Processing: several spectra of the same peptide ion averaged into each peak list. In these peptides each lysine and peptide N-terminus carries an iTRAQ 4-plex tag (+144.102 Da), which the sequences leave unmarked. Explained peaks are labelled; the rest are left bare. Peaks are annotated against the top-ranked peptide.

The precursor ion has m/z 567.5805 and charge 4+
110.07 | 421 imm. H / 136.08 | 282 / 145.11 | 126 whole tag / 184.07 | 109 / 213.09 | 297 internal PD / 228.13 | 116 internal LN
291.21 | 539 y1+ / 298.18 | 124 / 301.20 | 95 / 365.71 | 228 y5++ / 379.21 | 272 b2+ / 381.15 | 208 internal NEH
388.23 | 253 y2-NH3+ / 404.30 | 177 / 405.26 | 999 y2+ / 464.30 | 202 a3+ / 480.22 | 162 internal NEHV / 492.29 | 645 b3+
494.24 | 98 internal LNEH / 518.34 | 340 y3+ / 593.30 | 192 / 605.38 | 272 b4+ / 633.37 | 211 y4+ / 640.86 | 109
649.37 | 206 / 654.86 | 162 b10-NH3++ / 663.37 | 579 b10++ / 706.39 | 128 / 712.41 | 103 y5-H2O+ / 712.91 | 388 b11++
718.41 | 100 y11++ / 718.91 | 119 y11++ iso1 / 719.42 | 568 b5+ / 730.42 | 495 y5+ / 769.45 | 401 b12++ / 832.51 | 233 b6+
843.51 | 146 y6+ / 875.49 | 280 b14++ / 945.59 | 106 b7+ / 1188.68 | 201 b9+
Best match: SFLLNLLNEHVIPDINK
Match probability: 99%
Mods: only the fixed ones | Molecular formula: C99[13C]6H171N25[15N]2O28 | Calculated monoisotopic mass: 2266.2929 Da | Explained intensity: 87% | Backbone bonds with an ion: 14 of 16

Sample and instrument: This sample is of Plasmodium falciparum origin. Spectra were acquired by HCD fragmentation.